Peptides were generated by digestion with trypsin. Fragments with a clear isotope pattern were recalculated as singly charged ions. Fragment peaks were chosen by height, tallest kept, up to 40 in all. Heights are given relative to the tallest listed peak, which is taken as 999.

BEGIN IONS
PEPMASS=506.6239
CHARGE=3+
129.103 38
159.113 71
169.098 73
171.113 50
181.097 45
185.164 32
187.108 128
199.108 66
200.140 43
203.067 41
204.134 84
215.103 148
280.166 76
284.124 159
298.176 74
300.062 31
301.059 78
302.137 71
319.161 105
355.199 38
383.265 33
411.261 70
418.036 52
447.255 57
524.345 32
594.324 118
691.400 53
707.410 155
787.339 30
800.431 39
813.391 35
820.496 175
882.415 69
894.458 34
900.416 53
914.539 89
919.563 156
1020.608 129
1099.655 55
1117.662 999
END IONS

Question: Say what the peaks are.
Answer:
204.134 → y2+
319.161 → y3+
447.255 → y4+
594.324 → y5+
707.410 → y6+
820.496 → y7+
919.563 → y8+
1020.608 → y9+
1117.662 → y10+
215.103 → b2+
302.137 → b3+
129.103 → y1-H2O+
1099.655 → y10-H2O+
284.124 → b3-H2O+
187.108 → a2+
171.113 → internal-PT-CO
181.097 → internal-PT-H2O
199.108 → internal-PT
203.067 → internal-DS
280.166 → internal-VPT-H2O
298.176 → internal-VPT
411.261 → internal-PTVI
524.345 → internal-PTVIL

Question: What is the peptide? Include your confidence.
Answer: VDSVPTVILFKN[Deamidated]GK
Assignment confidence: very strong
Other contenders: none